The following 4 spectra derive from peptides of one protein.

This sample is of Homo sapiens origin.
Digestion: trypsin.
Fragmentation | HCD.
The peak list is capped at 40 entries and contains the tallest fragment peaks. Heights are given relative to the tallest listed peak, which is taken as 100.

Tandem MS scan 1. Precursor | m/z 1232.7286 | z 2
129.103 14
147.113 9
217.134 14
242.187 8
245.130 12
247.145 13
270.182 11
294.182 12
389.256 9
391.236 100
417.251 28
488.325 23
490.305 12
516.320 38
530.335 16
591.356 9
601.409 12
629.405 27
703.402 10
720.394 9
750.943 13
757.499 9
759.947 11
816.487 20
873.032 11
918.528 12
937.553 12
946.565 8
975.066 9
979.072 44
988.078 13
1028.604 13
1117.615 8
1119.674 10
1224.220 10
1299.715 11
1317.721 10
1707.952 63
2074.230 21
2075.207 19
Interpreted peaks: 391.24 [y3], 1707.95 [y15], 979.07 [b18-H2O 2+], 516.32 [b5], 417.25 [b4], 629.41 [b6], 488.33 [a5], 2074.23 [b19], 816.49 [b15 2+], 217.13 [internal PF-CO], 129.10 [y1-H2O], 247.15 [b2], 750.94 [b14-H2O 2+], 988.08 [b18 2+], 1028.60 [b19-H2O 2+], 490.31 [y4], 294.18 [y2], 918.53 [y16 2+], 601.41 [a6], 937.55 [b17 2+], 245.13 [internal PF], 759.95 [b14 2+], 270.18 [internal LGV], 873.03 [b16 2+], 1119.67 [b10], 1224.22 [p-NH3 2+], 703.40 [b13 2+], 975.07 [y17 2+], 389.26 [a4], 147.11 [y1], 591.36 [y5], 720.39 [y6], 757.50 [b7], 946.57 [y8], 242.19 [internal LK]
Peptide matches:
* VFLGVLKPQHQASIILETVPFK: high

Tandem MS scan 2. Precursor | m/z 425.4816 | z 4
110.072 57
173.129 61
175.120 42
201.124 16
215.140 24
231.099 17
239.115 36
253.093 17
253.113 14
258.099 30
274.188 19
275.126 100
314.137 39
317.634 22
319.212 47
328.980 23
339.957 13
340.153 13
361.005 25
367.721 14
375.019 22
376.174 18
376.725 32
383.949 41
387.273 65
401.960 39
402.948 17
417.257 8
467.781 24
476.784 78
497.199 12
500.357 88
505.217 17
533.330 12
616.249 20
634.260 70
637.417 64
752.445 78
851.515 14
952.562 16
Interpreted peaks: 275.13 [b2], 500.36 [y4], 752.45 [y6], 476.78 [y8 2+], 634.26 [b5], 387.27 [y3], 637.42 [y5], 173.13 [internal TV-CO], 110.07 [immonium H], 319.21 [y5 2+], 175.12 [y1], 239.12 [internal HT], 376.73 [y6 2+], 215.14 [internal IT], 467.78 [y8-H2O 2+], 317.63 [b5 2+], 616.25 [b5-H2O], 274.19 [y2], 376.17 [b3], 505.22 [b4], 253.09 [internal DH], 231.10 [internal TE], 201.12 [internal TV], 952.56 [y8], 253.11 [b4 2+], 851.52 [y7], 367.72 [y6-H2O 2+], 533.33 [y9 2+], 497.20 [internal HTEE], 417.26 [y7-H2O 2+]
Peptide matches:
* HHTEEITVDHLLVR: high

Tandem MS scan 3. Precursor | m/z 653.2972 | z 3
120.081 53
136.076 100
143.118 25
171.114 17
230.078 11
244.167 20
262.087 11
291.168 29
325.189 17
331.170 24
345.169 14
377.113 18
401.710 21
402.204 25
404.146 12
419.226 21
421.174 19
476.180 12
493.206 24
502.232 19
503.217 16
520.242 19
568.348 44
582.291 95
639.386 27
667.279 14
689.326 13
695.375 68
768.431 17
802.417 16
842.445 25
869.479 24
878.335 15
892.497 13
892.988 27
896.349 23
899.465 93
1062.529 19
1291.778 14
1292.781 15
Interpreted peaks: 136.08 [immonium Y], 582.29 [y5], 899.47 [y8], 695.38 [y6], 120.08 [immonium F], 291.17 [y3], 402.20 [y4-NH3], 842.45 [y7], 896.35 [b7], 419.23 [y4], 520.24 [b4], 502.23 [b4-H2O], 1062.53 [y9], 421.17 [b3], 377.11 [internal M(+15.99)ND], 503.22 [b4-NH3], 878.34 [b7-H2O], 667.28 [b5], 404.15 [b3-NH3], 476.18 [internal VM(+15.99)ND], 230.08 [internal ND], 262.09 [internal M(+15.99)N]
Peptide matches:
* QEYVM(+15.99)NDYGFIYQGSK: high

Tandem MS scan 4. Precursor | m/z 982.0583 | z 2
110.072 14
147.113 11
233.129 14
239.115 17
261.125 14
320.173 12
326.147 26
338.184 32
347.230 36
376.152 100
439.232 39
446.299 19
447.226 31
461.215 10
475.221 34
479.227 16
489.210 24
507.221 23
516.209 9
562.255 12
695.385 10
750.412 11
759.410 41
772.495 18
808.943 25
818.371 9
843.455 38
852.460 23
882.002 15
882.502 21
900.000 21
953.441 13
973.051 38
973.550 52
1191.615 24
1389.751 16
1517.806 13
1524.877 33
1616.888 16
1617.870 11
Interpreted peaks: 973.55 [p-NH3 2+], 759.41 [b14 2+], 439.23 [b4], 843.46 [b16-H2O 2+], 973.05 [p-H2O 2+], 347.23 [y3], 1524.88 [y14], 338.18 [b3], 808.94 [b15 2+], 1191.62 [b11], 852.46 [b16 2+], 882.50 [y16 2+ isotope], 900.00 [b17-H2O 2+], 446.30 [y4], 772.50 [y7], 239.12 [internal HT], 1389.75 [b13], 1616.89 [b15], 882.00 [y16 2+], 110.07 [immonium H], 1517.81 [b14], 320.17 [b3-H2O], 750.41 [b14-H2O 2+], 147.11 [y1], 695.39 [b13 2+]
Peptide matches:
* SLHTPSLRPSDVVQVSLK: high

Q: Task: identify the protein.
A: Protein-glutamine gamma-glutamyltransferase 5 (TGM5, O43548).

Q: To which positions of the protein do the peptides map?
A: HHTEEITVDHLLVR (21-34), QEYVMNDYGFIYQGSK (158-173), SLHTPSLRPSDVVQVSLK (493-510), VFLGVLKPQHQASIILETVPFK (669-690).

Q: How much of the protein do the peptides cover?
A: The coverage comes to 70 of 720 residues, or 10%.